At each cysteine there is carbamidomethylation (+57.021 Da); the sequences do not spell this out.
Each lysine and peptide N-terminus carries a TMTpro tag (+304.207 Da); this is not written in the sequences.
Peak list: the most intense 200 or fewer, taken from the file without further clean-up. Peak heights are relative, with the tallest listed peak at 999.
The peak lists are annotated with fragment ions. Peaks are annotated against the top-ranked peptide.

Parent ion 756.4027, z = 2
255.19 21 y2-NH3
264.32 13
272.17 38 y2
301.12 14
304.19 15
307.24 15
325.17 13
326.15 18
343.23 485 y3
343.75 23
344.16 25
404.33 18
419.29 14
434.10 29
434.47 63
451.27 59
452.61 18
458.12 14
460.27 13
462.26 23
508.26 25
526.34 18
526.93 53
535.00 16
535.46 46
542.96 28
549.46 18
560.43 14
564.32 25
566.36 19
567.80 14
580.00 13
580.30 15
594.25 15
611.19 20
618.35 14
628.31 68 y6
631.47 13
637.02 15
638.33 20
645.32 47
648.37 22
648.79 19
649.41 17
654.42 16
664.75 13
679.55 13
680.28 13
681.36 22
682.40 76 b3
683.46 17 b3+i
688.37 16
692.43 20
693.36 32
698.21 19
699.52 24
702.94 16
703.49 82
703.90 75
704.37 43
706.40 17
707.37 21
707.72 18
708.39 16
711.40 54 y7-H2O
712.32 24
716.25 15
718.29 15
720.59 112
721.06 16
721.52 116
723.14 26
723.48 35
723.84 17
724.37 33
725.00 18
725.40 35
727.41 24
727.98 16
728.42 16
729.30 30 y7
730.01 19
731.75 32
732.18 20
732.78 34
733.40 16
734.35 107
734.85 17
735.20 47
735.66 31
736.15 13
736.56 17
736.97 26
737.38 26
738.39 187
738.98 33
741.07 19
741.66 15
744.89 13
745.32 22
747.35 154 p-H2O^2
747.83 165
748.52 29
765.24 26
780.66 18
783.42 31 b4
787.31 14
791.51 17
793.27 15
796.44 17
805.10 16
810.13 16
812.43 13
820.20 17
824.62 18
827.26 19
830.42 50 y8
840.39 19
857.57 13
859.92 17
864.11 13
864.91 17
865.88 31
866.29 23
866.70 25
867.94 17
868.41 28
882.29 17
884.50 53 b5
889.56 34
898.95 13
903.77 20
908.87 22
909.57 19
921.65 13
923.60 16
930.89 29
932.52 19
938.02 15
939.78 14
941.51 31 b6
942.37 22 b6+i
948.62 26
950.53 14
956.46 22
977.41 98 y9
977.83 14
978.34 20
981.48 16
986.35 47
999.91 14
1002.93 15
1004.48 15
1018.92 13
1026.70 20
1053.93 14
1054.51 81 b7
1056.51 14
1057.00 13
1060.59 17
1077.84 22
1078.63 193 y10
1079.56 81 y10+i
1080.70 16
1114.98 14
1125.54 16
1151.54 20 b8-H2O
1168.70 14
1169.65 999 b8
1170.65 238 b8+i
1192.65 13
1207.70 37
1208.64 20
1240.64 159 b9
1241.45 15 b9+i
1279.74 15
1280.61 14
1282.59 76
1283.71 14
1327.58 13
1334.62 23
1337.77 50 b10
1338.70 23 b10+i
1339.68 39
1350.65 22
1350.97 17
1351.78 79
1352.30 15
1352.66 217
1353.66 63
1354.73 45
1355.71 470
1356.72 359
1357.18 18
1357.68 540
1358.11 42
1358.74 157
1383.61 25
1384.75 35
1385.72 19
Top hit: ETFTTGLDAPR
Conf.: secure
Precursor error: -2.9 ppm
Protein: Tenascin (TNC, P24821)
Residues: 887-897
Organism: Homo sapiens

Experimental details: Sample origin: Homo sapiens. Sample conditions: material: cultured cells; mixed conditions: mesothelioma patient-derived cell lines 7T, 8T, 13T and healthy primary control cells. Peptides were generated by digestion with trypsin. Instrument = Orbitrap Fusion Lumos; fragmentation = CID. Expect fragment mass errors of up to 0.5 m/z.